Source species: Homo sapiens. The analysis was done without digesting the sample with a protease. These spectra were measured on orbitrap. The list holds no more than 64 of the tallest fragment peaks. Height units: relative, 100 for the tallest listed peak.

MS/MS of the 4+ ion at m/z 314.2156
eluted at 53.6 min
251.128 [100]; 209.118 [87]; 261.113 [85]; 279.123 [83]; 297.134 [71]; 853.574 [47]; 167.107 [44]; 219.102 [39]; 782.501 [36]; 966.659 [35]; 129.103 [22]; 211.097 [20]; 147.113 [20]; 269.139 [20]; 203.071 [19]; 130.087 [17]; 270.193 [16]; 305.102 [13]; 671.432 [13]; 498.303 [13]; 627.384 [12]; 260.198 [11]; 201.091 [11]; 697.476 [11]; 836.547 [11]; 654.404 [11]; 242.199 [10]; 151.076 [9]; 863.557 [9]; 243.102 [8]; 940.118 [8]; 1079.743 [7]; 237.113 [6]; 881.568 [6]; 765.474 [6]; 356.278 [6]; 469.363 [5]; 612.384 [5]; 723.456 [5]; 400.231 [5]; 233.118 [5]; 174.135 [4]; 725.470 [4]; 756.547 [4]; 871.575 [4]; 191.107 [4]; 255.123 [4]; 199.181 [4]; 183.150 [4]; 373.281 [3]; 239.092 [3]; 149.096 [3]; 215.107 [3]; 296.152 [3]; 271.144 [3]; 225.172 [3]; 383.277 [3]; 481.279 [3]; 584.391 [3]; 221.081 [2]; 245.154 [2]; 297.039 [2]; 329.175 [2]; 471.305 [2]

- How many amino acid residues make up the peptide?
  10 residues in total.

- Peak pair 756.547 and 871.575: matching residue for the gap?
  The separation is 115.028, consistent with aspartate (D) at residue mass 115.027.

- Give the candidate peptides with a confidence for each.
  RLLDRKVLLK (99%)

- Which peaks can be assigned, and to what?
  147.113 is y1 | 260.198 is y2 | 373.281 is y3 | 756.547 is y6 | 871.575 is y7 | 270.193 is b2 | 383.277 is b3 | 498.303 is b4 | 654.404 is b5 | 782.501 is b6 | 881.568 is b7 | 129.103 is y1-18 | 130.087 is y1-17 | 481.279 is b4-17 | 765.474 is b6-17 | 863.557 is b7-18 | 242.199 is a2 | 853.574 is a7 | 400.231 is int. DRK

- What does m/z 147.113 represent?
  The peak at m/z 147.113 is assigned to y1, which represents the last residue (K), charge 1+.

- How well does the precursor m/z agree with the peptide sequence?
  Taking 314.2159 as the calculated m/z, the error equals -0.8 ppm.